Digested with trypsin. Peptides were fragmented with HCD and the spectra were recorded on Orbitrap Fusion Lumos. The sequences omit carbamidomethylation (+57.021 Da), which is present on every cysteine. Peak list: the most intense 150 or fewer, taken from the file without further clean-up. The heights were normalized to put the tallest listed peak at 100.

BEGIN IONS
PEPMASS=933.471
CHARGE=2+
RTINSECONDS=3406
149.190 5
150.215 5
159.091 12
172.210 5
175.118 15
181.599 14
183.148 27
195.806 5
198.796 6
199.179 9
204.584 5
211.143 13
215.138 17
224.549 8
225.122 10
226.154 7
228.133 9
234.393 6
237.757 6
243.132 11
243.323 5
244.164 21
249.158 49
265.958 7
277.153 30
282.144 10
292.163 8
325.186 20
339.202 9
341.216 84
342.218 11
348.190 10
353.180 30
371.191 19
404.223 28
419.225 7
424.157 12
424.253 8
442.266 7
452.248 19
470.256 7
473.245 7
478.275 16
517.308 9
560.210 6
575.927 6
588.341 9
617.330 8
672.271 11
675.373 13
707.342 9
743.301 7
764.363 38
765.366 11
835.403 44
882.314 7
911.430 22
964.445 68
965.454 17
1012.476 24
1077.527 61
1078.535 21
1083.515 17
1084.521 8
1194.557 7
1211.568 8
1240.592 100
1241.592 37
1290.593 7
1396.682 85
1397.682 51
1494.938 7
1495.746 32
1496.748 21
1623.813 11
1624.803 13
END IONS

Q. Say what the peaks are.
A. 175.12 = y1, 404.22 = y3, 517.31 = y4, 588.34 = y5, 675.37 = y6, 835.40 = y7, 964.45 = y8, 1077.53 = y9, 1240.59 = y10, 1396.68 = y11, 1495.75 = y12, 1623.81 = y14, 243.13 = b2, 371.19 = b4, 470.26 = b5, 225.12 = b2-H2O, 282.14 = b3-H2O, 353.18 = b4-H2O, 452.25 = b5-H2O, 215.14 = a2, 442.27 = a5, 228.13 = GAV internal, 249.16 = YL-CO internal, 277.15 = YL internal, 341.22 = IGAV internal, 419.23 = VK(+27.99)Y internal, 342.22 = IGAV internal 13C, 965.45 = y8 13C, 1078.54 = y9 13C, 1241.59 = y10 13C, 1397.68 = y11 13C, 1496.75 = y12 13C, 1624.80 = y14 13C

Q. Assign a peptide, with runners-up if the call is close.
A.
* EIGAVK(+27.99)YLECSALTQR (strong, 90%)

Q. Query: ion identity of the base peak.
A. It is y10 at m/z 1240.592: the last 10 residues (YLECSALTQR), charge 1+.

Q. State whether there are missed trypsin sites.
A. Zero.

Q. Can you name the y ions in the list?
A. y1, y3, y4, y5, y6, y7, y8, y9, y10, y11, y12 and y14.